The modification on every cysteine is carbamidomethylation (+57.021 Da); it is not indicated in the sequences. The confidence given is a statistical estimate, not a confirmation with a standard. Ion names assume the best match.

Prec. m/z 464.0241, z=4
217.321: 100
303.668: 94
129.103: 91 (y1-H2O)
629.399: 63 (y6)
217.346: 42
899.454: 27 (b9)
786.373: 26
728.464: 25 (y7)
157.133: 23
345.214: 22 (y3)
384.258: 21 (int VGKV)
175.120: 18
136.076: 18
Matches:
1. IGAEVKEGDILVGKVTPK [toss-up, 60%]

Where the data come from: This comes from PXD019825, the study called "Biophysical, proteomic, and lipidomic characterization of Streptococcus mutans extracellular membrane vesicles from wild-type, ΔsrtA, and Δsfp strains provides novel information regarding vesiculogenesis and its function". The origin of the sample is Streptococcus mutans serotype C. Experimental condition: material: cytoplasmic membrane; medium: Terleckyj defined medium; genotype: wild type. Proteolysis was carried out with trypsin. The mass spectrometer was Q Exactive HF.